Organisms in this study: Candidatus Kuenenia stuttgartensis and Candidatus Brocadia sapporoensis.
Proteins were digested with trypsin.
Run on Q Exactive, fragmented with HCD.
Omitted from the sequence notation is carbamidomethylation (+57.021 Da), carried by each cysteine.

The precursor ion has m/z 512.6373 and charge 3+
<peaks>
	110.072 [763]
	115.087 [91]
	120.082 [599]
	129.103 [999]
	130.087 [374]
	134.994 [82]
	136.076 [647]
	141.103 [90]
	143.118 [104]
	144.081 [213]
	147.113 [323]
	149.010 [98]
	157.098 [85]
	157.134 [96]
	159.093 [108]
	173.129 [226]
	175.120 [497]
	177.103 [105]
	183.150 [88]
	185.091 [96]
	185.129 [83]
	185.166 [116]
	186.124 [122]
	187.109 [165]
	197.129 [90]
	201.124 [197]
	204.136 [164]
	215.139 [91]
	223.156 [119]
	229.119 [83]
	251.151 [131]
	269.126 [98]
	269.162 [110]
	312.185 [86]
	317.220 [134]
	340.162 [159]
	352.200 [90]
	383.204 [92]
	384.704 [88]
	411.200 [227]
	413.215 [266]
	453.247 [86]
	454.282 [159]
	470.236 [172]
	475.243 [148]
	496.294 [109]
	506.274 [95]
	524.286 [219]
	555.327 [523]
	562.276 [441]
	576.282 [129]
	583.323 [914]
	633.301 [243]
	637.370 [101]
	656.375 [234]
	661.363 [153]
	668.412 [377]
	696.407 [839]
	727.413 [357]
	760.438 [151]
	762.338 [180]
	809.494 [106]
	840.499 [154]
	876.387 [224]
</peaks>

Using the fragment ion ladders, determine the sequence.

Neutral precursor mass: 1534.890 Da, from m/z 512.6373 at charge 3+.

y series, C-terminal end first, starting from the mass of water plus a proton (19.018):
y1 147.113: +128.095 = K
y2 204.136: +57.023 = G
y3 317.220: +113.084 = L/I
y4 454.282: +137.062 = H
y5 555.327: +101.045 = T
y6 656.375: +101.048 = T
y7 727.413: +71.038 = A
y8 840.499: +113.086 = L/I
From the final y ion to the whole peptide (MH+): 695.40 = a stretch that the mass alone does not identify

Here is the b series, read from the N-terminus and starting from a proton (1.007):
b? 383.204: +382.197 = a stretch that the mass alone does not identify
b? 470.236: +87.032 = S
b? 583.323: +113.087 = L/I
b? 696.407: +113.084 = L/I
b? 809.494: +113.087 = L/I

Sequence with mass gaps: (382.197 Da)SLLLATTHLGK. L stands for leucine or isoleucine, which have the same mass.

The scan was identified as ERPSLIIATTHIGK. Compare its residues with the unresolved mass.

ERP accounts for the 382.197 gap (calc. 382.196).
Peptide mass: 1534.883 Da (calculated).

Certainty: 99%
Ion assignments: {"129.103": "y1-H2O", "583.323": "b5", "696.407": "b6", "110.072": "immonium H", "555.327": "y5", "668.412": "a6", "130.087": "y1-NH3", "727.413": "y7", "147.113": "y1", "656.375": "y6", "411.200": "internal ATTH", "470.236": "b4", "187.109": "y2-NH3", "204.136": "y2", "340.162": "internal TTH", "454.282": "y4", "840.499": "y8", "317.220": "y3", "186.124": "y2-H2O", "269.162": "y5-H2O++", "809.494": "b7", "269.126": "b2-NH3", "383.204": "b3", "352.200": "internal THI", "453.247": "internal TTHI"}